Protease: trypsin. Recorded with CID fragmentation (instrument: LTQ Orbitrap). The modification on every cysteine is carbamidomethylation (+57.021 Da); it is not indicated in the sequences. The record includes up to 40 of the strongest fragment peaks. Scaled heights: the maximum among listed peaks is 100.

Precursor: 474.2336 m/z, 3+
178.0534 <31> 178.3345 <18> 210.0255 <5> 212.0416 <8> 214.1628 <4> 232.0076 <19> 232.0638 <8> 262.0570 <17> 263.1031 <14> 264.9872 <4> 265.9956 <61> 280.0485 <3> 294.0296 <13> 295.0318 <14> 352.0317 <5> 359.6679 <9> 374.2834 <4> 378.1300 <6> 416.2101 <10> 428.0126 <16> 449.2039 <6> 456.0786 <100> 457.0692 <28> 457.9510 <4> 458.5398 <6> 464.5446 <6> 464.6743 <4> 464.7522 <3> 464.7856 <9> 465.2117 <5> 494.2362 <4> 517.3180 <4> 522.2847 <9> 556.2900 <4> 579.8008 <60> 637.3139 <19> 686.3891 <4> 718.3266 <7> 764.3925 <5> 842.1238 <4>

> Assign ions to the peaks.
- y4, 494.2362
- y6, 718.3266
- y6^2, 359.6679
- y7^2, 416.2101
- y9^2, 522.2847
- y10^2, 579.8008
- y11^2, 637.3139
- b2, 263.1031
- b3, 378.1300

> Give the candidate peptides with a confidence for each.
FDDVIISHGFDR
Conf.: very high, 99%

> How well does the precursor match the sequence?
Calculation gives m/z 474.2334, hence an error of +0.5 ppm.

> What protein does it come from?
Ferredoxin--NADP reductase (SAV2372, Q99RQ5), residues 236 to 247.

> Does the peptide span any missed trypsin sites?
No site was missed.

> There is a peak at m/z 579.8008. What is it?
m/z 579.8008 is labelled y10^2, which refers to the last 10 residues (DVIISHGFDR), charge 2+.